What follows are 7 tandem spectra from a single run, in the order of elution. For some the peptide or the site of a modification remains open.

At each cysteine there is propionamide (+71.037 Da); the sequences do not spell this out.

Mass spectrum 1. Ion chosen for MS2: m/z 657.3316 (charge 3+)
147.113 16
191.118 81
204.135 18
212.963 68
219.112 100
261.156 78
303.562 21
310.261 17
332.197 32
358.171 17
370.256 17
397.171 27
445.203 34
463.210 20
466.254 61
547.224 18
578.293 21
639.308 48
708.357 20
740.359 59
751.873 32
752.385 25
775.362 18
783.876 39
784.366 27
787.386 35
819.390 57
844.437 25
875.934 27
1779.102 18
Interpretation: AFLASPEHM[Oxidation]NRPINGNGK as its M+1 isotope
ID confidence: 85%
Next best: something unlisted, 15%
Modified residues: oxidation on M9; Molecular formula: C84H133N27O26S; Share of listed intensity explained: 48%; Protein: Glutathione S-transferase P (GSTP1, P28801); Position in protein: 192-209; Observed mass: 1968.973 Da (M+1 peak)
Marked peaks: 219.112 b2; 191.118 a2; 740.359 y13²⁺; 819.390 y15²⁺; 783.876 y14²⁺; 751.873 y14-CH4SO²⁺; 332.197 b3; 875.934 y16²⁺; 708.357 y13-CH4SO²⁺; 204.135 y2; 775.362 y14-NH3²⁺; 358.171 y4-NH3; 147.113 y1

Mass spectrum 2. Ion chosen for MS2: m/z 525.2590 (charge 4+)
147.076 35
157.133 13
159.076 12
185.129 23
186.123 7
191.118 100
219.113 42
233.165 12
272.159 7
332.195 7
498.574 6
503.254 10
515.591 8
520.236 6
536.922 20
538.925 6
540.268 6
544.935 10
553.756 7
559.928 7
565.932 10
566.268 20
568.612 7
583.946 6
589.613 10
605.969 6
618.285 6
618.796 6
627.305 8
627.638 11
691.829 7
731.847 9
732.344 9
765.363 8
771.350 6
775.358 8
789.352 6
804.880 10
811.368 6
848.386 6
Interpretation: AFLASPEHM[Oxidation]NRPIN[Deamidated]GNGKQ
ID confidence: 85%
Next best: AFLASPEHM[Oxidation]NRPINGN[Deamidated]GKQ, 5%
The peaks do not settle the modification site.
Modified residues: oxidation on M9 and deamidation on N14; Molecular formula: C89H140N28O29S; Mass error: +0.3 ppm; Share of listed intensity explained: 71%; Protein: Glutathione S-transferase P (GSTP1, P28801); Position in protein: 192-210; Observed mass: 2097.007 Da
Marked peaks, taking the likeliest candidate: 191.118 a2; 219.113 b2; 147.076 y1; 185.129 LA internal; 566.268 y15³⁺ M+1; 536.922 y14³⁺; 157.133 LA-CO internal; 159.076 AS internal; 627.638 y17³⁺ M+1; 565.932 y15³⁺; 503.254 y5; 804.880 y14²⁺; 589.613 b16³⁺; 627.305 y17³⁺; 272.159 LAS internal; 691.829 y12²⁺; 332.195 b3; 186.123 GK internal; 618.285 y6; 848.386 y15²⁺

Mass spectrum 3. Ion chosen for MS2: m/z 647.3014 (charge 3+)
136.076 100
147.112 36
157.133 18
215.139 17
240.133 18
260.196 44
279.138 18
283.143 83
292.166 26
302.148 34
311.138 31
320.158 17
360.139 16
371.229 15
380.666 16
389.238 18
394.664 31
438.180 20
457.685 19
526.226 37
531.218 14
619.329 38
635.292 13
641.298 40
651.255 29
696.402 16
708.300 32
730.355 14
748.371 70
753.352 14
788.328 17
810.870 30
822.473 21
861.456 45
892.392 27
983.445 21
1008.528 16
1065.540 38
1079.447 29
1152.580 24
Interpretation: [Formyl]-KYDTDHSGFIETEELK
ID confidence: 90%
Modified residues: formylation on the N-terminus; Molecular formula: C85H126N20O32; Mass error: -1.2 ppm; Share of listed intensity explained: 71%; Protein: Calbindin (CALB1, P04467); Position in protein: 109-124; Observed mass: 1938.882 Da
Marked peaks: 136.076 Y immonium; 748.371 y6; 861.456 y7; 260.196 y2; 641.298 precursor-H2O³⁺; 1065.540 y9; 619.329 y5; 147.112 y1; 302.148 b2-H2O; 394.664 b6²⁺; 810.870 y14²⁺; 651.255 b5; 1079.447 b9; 892.392 y15²⁺; 292.166 a2; 1152.580 y10; 438.180 b7²⁺; 457.685 b8-H2O²⁺; 389.238 y3; 320.158 b2; 788.328 b6; 1008.528 y8; 360.139 ETE internal; 371.229 y3-H2O; 753.352 y13²⁺; 730.355 y6-H2O; 531.218 b9-H2O²⁺

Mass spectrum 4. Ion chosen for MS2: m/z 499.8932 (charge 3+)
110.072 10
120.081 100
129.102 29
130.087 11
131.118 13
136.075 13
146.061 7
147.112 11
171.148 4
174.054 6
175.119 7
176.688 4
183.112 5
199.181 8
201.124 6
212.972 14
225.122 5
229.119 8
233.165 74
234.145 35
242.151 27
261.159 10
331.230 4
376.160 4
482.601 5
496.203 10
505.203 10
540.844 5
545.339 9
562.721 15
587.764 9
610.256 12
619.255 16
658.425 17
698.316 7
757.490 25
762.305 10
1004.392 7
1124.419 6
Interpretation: FILDGW[Trp->Kynurenin]HEM[Oxidation]DSK
ID confidence: 85%
Next best: something unlisted, 15%
Modified residues: oxidation to kynurenine on W6 and oxidation on M9; Molecular formula: C66H96N16O22S; Mass error: -1.9 ppm; Share of listed intensity explained: 64%; Observed mass: 1496.658 Da
Marked peaks: 120.081 F immonium; 233.165 a2; 234.145 y2; 129.102 y1-H2O; 619.255 y10²⁺; 562.721 y9²⁺; 610.256 y10-H2O²⁺; 147.112 y1; 130.087 y1-NH3; 762.305 y6; 261.159 b2; 110.072 H immonium; 505.203 y8²⁺; 496.203 y4; 229.119 LD internal; 1124.419 y9; 201.124 LD-CO internal

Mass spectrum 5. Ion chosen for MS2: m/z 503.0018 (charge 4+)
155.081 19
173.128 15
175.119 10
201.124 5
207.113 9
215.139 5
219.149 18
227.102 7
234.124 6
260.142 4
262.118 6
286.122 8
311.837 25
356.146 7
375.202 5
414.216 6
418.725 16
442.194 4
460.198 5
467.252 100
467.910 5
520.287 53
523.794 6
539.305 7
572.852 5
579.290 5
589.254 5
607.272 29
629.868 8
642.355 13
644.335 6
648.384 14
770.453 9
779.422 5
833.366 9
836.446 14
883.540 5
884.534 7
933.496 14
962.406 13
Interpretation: DTKDFPEELPGMKPFTR as its M+1 isotope
ID confidence: 99%
Modified residues: none; Molecular formula: C90H138N22O28S; Share of listed intensity explained: 73%; Protein: Methylmalonyl-CoA mutase, mitochondrial (MMUT, A0A3Q1LHQ2); Position in protein: 98-114; Observed mass: 2007.978 Da (M+1 peak)
Marked peaks: 467.252 y8²⁺; 520.287 y4; 607.272 b5; 311.837 y8³⁺; 155.081 PG internal; 418.725 y7²⁺; 836.446 y7; 648.384 y5; 933.496 y8; 962.406 b8; 175.119 y1; 833.366 b7; 286.122 PGM internal; 356.146 PEE internal; 227.102 PE internal; 523.794 y9²⁺; 414.216 PGMK internal; 460.198 b4; 467.910 y12³⁺; 779.422 y6; 260.142 MK internal; 442.194 b4-H2O

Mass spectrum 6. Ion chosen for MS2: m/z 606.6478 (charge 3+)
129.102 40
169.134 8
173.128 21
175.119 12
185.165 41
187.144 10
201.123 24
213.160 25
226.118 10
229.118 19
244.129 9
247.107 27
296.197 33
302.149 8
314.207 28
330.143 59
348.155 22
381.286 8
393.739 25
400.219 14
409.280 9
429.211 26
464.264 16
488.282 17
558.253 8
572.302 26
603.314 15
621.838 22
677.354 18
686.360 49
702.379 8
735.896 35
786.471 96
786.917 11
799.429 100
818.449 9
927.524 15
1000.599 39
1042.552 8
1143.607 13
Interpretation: [Formyl]-FATVEVTDKPVDEALR
ID confidence: 80%
Next best: something unlisted, 20%
Observed mass: 1816.922 Da
Marked peaks: 799.429 y7; 330.143 b3-H2O; 686.360 y12²⁺; 735.896 y13²⁺; 247.107 b2; 572.302 y10²⁺; 429.211 b4-H2O; 201.123 TV internal; 621.838 y11²⁺; 348.155 b3; 173.128 TV-CO internal; 229.118 VE internal; 677.354 y12-H2O²⁺; 488.282 y4; 464.264 y8²⁺; 603.314 y5; 927.524 y8; 400.219 y7²⁺; 1143.607 y10; 175.119 y1; 244.129 DK internal; 1042.552 y9; 558.253 b5-H2O; 702.379 y6

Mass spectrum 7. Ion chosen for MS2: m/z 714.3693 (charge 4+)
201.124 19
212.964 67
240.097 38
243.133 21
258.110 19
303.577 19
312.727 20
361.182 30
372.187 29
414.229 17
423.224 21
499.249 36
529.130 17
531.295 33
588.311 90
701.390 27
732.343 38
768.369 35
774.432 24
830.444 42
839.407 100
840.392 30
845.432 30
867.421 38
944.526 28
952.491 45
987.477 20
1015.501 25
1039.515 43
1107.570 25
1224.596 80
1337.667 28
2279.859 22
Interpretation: KQDATSTITSIASNVIGQSLAW[Dioxidation]DFIR
ID confidence: 35%
Next best: something unlisted, 65%
Observed mass: 2853.448 Da
Marked peaks: 839.407 y6; 1224.596 y10; 952.491 y7; 1039.515 y8; 732.343 b7; 768.369 y5; 845.432 b8; 372.187 b3; 1337.667 y11; 1015.501 b10-H2O; 423.224 b8²⁺; 201.124 SI internal

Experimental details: The sample derives from Bos taurus. Experimental condition: strain: German Holstein; material: kidney cortex and medulla; medium: total mixed ration, 15% crude protein. Enzyme used for proteolysis: trypsin. Acquisition was done on Q Exactive HF.